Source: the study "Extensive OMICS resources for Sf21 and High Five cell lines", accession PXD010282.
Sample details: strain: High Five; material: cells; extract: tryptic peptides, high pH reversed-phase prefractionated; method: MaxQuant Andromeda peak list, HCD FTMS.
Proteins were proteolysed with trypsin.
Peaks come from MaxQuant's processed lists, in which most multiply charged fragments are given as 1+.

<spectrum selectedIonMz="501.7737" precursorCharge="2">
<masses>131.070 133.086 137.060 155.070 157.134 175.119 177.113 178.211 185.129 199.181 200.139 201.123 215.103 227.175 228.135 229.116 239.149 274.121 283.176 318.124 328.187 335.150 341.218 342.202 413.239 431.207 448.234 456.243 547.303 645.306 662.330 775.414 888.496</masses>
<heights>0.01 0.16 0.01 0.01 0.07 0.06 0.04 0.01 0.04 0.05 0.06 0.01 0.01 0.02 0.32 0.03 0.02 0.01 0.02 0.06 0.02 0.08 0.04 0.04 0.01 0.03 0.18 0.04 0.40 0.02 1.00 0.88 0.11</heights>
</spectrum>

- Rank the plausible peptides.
  [+43.0058]-AIIDVLC[+57.0215]R
Match probability: 0.90

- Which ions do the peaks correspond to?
  175.12 y1 | 199.18 internal II-CO | 200.14 a2 | 201.12 internal ID-CO | 215.10 internal DV | 227.18 internal II | 228.14 b2 | 229.12 internal ID | 274.12 internal LC[+57.0215] | 318.12 y2-NH3 | 328.19 internal IDV | 335.15 y2 | 341.22 b3 | 342.20 internal IID | 431.21 y3-NH3 | 448.23 y3 | 456.24 b4 | 547.30 y4 | 645.31 y5-NH3 | 662.33 y5 | 775.41 y6 | 888.50 y7